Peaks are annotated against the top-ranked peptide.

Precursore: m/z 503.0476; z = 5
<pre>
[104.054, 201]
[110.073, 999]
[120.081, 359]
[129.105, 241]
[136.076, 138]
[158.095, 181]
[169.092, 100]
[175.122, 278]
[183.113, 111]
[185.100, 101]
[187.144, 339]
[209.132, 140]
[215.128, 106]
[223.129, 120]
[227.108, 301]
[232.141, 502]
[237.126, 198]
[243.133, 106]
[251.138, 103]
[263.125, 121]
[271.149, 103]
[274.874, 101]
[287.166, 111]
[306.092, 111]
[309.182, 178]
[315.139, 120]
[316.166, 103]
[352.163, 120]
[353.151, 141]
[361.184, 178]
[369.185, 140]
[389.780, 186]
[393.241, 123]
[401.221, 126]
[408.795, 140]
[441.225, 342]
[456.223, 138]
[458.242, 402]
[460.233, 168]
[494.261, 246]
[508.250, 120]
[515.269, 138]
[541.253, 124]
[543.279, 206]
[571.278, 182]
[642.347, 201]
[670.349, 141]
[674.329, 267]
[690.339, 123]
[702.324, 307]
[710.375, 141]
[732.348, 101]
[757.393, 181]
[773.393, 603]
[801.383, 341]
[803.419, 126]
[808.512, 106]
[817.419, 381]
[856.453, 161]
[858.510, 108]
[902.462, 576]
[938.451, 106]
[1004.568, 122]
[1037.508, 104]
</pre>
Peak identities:
mz,ion
175.122,y1
232.141,y2
361.184,y3
458.242,y4
702.324,b6
801.383,b7
938.451,b8
1037.508,b9
158.095,y1-NH3
674.329,a6
456.223,internal SPDR
104.054,imm. M
110.073,imm. H
Likeliest peptide: MERDGLVHVSPDRSLEMTPEGR - 90%
Chemical formula: C103H171N33O36S2; Calculated mass: 2510.2006 Da; Mass error: +0.4 ppm; Intensity explained: 31%; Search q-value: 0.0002; Protein match: Diphtheria toxin repressor (dtxR, Q8NP95)

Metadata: The sample was taken from Corynebacterium glutamicum ATCC 13032. Sample conditions: strain: ATCC 13032; genotype: wild type; material: cells; medium: glucose minimal medium; time: late exponential phase; treatment: regular iron; dose: 36 µM iron. The protease used was trypsin. The experiment used TripleTOF 6600 as its mass spectrometer.